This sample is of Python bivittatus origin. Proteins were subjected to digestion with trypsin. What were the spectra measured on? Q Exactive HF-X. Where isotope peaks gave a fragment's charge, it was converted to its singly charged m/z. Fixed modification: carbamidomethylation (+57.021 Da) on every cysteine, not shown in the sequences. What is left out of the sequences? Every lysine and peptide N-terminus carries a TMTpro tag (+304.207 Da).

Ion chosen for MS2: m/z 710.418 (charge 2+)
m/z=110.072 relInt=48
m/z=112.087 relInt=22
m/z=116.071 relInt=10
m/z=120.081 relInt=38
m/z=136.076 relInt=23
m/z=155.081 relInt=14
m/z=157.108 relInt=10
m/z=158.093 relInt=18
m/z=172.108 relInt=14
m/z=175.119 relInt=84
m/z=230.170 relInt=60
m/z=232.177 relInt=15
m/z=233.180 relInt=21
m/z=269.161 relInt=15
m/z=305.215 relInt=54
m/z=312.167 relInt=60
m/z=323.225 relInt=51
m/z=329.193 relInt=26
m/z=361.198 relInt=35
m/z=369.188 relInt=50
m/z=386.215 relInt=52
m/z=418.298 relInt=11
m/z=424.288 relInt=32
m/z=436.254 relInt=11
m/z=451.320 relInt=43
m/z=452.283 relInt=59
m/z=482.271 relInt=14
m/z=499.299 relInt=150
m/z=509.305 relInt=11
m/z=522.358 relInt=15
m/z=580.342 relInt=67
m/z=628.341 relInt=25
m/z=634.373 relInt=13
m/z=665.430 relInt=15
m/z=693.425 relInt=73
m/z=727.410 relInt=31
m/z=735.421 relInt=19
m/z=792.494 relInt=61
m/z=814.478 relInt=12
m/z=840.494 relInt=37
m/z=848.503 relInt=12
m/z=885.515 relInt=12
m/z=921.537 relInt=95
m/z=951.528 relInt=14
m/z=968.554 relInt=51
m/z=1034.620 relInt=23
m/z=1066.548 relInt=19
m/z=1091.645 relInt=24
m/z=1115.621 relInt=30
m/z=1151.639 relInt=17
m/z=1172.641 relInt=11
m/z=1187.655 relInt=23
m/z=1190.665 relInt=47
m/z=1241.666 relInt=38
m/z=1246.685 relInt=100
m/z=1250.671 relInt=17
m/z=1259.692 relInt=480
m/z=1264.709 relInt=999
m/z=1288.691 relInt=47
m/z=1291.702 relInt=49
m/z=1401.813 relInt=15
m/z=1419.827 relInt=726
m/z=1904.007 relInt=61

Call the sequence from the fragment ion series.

Given a precursor m/z of 710.418 and a charge of 2+, the neutral mass equals 1418.821 Da.

Starting from water plus a proton (19.018), the y series reads from the C-terminus:
y1 175.119: +156.101 = R
y3 329.193: +154.074 = tentatively G + P, order unknown
y4 386.215: +57.022 = G
y5 499.299: +113.084 = L/I
y6 628.341: +129.042 = E
y7 727.410: +99.069 = V
y8 840.494: +113.084 = L/I
y9 968.554: +128.060 = Q
MH+ exceeds the last y ion by 451.27, corresponding to F with the terminal +304.21

b series read N-terminus first; origin at a proton (1.007):
b1 452.283: +451.276 = F with the terminal +304.21
b2 580.342: +128.059 = Q
b3 693.425: +113.083 = L/I
b4 792.494: +99.069 = V
b5 921.537: +129.043 = E
b6 1034.620: +113.083 = L/I
b7 1091.645: +57.025 = G
Spacing between the final b ion and MH+ minus water: 310.17 = an unassigned stretch

Putting the steps together: FQLVELG<gap 154.074>R. This is not a full sequence. Any L could be I.

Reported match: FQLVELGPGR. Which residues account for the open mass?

PG accounts for the 154.074 gap (calc. 154.074).
Whole peptide: calculated 1418.821 Da, measured 1418.821.

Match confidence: 99%
Assignments: 112.09 [imm R-NH3]; 120.08 [imm F]; 157.11 [y1-H2O]; 158.09 [y1-NH3]; 175.12 [y1]; 305.22 [tag ion]; 312.17 [y3-NH3]; 329.19 [y3]; 369.19 [y4-NH3]; 386.22 [y4]; 424.29 [a1]; 452.28 [b1]; 482.27 [y5-NH3]; 499.30 [y5]; 580.34 [b2]; 628.34 [y6]; 665.43 [a3]; 693.43 [b3]; 727.41 [y7]; 792.49 [b4]; 840.49 [y8]; 921.54 [b5]; 951.53 [y9-NH3]; 968.55 [y9]; 1034.62 [b6]; 1091.65 [b7]; 1419.83 [precursor]